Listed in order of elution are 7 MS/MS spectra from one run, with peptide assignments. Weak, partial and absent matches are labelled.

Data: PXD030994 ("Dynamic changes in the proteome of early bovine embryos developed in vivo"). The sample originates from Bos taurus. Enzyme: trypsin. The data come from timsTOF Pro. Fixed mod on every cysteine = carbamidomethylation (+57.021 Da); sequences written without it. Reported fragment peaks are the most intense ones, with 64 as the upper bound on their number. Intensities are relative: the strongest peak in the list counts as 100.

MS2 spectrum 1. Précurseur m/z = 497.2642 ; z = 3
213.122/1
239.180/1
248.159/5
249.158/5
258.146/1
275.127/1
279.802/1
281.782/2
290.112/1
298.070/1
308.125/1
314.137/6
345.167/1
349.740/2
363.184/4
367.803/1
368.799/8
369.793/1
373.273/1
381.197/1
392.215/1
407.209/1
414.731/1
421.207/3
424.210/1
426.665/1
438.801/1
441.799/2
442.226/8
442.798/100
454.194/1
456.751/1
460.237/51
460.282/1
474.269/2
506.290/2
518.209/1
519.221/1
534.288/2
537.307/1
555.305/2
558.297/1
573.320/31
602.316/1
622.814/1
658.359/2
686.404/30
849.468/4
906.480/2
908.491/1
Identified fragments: none
Proposed peptide: unassigned

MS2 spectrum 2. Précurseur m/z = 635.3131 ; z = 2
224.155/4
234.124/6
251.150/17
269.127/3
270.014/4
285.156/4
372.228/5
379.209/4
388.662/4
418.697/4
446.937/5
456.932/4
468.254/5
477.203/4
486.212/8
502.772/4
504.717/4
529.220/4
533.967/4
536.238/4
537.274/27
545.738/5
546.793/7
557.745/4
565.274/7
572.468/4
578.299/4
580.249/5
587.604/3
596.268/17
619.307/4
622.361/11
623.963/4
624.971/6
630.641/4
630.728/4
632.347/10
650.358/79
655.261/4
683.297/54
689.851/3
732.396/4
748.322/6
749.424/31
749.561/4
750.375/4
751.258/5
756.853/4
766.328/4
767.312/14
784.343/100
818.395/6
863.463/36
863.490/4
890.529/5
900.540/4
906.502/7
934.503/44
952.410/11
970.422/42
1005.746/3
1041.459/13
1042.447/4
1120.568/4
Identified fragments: none
Proposed peptide: no peptide assigned

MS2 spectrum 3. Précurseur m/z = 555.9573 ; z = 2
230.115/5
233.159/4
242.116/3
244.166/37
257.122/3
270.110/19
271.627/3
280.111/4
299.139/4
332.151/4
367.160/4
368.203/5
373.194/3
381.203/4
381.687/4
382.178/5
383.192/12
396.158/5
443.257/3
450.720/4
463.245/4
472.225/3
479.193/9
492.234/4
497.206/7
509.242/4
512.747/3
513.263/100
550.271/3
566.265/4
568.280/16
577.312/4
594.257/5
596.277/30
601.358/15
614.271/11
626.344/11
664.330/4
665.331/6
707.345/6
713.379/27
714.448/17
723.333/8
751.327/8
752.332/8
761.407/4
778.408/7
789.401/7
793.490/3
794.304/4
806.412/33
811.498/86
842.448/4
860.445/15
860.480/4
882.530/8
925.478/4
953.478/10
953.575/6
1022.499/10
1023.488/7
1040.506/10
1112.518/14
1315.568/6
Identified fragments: none
Proposed peptide: unknown
A peptide near this m/z would explain some peaks: VTGHNSPLFSLPGDPK (3+), giving y2 244.166, y5 513.263, b6 596.277, y7 713.379, b8 806.412, y8 860.445, b9 953.478

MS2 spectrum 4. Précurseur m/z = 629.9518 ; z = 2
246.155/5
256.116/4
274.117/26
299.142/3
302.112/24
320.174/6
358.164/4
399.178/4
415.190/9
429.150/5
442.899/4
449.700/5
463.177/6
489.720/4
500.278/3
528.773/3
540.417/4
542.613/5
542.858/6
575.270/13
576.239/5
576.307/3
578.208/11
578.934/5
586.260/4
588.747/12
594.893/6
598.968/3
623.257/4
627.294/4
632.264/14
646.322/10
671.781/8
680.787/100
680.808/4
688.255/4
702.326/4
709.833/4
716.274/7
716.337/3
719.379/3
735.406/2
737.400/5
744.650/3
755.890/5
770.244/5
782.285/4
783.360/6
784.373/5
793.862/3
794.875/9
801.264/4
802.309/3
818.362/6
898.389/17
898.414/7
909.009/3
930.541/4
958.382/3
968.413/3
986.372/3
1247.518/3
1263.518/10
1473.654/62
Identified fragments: none
Proposed peptide: none found

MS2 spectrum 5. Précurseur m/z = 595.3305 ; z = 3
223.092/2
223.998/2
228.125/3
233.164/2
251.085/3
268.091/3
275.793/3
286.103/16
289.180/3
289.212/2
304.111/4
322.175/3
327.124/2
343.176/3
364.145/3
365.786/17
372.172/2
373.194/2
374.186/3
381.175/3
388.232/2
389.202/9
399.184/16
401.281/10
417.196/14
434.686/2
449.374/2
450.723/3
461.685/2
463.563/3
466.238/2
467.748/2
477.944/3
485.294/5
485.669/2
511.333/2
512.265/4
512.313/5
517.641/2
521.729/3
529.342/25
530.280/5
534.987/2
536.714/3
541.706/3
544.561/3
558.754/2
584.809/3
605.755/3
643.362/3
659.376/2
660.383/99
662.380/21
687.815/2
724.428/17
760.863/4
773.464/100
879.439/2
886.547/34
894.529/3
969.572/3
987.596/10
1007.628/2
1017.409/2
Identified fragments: none
Proposed peptide: no confident match

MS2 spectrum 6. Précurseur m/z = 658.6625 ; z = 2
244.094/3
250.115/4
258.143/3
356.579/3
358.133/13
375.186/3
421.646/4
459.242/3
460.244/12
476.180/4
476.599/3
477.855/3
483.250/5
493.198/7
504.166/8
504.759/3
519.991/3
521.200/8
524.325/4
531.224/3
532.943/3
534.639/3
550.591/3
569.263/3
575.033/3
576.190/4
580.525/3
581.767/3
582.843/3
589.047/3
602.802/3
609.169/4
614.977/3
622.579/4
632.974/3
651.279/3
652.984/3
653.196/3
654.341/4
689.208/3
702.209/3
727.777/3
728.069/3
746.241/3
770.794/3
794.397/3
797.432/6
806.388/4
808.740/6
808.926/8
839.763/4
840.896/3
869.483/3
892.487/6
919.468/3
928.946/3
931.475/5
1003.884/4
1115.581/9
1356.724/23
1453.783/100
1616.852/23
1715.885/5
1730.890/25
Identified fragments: none
Proposed peptide: no peptide assigned
A peptide near this m/z would explain some peaks: DQNYPGAIAIHHPNVAEK (3+), giving b2 244.094, b3 358.133, b4 521.200, y8 931.475, y14 1453.783, y15 1616.852, y16 1730.890

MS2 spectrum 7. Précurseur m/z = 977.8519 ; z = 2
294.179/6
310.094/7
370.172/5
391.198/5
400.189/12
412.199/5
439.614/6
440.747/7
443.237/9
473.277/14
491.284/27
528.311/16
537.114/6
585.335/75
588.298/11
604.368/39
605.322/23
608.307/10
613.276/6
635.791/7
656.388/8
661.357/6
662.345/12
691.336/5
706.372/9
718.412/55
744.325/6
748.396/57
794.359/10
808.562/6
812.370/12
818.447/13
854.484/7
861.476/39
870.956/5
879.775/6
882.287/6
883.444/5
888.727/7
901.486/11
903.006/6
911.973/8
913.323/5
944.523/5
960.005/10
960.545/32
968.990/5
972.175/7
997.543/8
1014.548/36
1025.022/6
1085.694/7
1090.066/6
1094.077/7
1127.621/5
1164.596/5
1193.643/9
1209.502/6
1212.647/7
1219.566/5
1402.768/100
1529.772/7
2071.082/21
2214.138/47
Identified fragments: none
Proposed peptide: unassigned